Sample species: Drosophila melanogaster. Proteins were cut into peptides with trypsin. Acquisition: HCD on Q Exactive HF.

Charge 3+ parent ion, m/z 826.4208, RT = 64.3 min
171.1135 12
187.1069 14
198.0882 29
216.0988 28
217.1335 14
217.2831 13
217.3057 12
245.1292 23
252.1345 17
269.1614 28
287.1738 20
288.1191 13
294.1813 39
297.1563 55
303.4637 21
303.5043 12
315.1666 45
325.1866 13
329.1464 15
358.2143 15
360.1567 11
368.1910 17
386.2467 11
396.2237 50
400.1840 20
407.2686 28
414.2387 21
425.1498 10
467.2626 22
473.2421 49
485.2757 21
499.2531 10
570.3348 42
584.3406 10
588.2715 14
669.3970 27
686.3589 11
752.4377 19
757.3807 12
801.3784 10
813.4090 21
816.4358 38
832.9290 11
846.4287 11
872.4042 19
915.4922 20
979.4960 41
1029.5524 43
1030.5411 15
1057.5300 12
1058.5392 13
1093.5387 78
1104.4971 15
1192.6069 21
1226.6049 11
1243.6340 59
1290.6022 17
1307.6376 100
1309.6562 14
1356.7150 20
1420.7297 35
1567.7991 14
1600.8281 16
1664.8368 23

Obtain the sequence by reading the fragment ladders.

The precursor is at m/z 826.4208, its charge is 3+, and its neutral mass is 2476.241 Da.

y ions: C-terminus first, starting mass water plus a proton (19.018):
y2 294.1813: +275.1635 = perhaps F + K (order unknown)
y3 407.2686: +113.0873 = L/I
y4 570.3348: +163.0662 = Y
y5 669.3970: +99.0622 = V
y6 816.4358: +147.0388 = M(+15.99)
y7 979.4960: +163.0602 = Y
y8 1093.5387: +114.0427 = N
y9 1192.6069: +99.0682 = V
y10 1307.6376: +115.0307 = D
y11 1420.7297: +113.0921 = L/I
y12 1567.7991: +147.0694 = F
y13 1664.8368: +97.0377 = P
Step from the last y ion to MH+: 812.41 = unidentified residues

The b ions, taken from the N-terminus, build up from a proton (1.007):
b(n) 216.0988: +215.0915 = perhaps N + T, or Q + S (order unknown)
b(n) 315.1666: +99.0678 = V
b(n) 414.2387: +99.0721 = V
b(n) 485.2757: +71.0370 = A
b(n) 584.3406: +99.0649 = V
b(n) 813.4090: +229.0684 = perhaps D + N (order unknown)
b(n) 1057.5300: +244.1210 = perhaps F + P, or L/I + M (order unknown)

Reading, N- to C-terminus: {215.0915}VVAV{229.0684}PFLDVNYM[+15.9949]VYL{275.1635} (unresolved stretches are given as masses). L = Leu or Ile.

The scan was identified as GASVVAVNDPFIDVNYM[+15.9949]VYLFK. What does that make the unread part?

GAS weighs 215.091, for the gap of 215.0915.
ND weighs 229.070, for the gap of 229.0684.
FK weighs 275.163, for the gap of 275.1635.
The peptide's calculated mass is 2476.235 Da.

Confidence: almost certain
Fragment ions: y2 294.1813; y3 407.2686; y4 570.3348; y5 669.3970; y6 816.4358; y7 979.4960; y8 1093.5387; y9 1192.6069; y10 1307.6376; y11 1420.7297; y12 1567.7991; y13 1664.8368; y13++ 832.9290; b3 216.0988; b4 315.1666; b5 414.2387; b6 485.2757; b7 584.3406; b9 813.4090; b11 1057.5300; y6-CH4SO 752.4377; y10-CH4SO 1243.6340; y10-NH3 1290.6022; y11-CH4SO 1356.7150; b3-H2O 198.0882; b4-H2O 297.1563; b5-H2O 396.2237; b6-H2O 467.2626; a4 287.1738; internal-VA 171.1135; internal-SV 187.1069; internal-PF-CO 217.1335; internal-PF 245.1292; internal-VND 329.1464; internal-PFI 358.2143; internal-DPF 360.1567; internal-AVND 400.1840; internal-NYM[+15.9949] 425.1498; internal-DPFI 473.2421; b11 isotope 1058.5392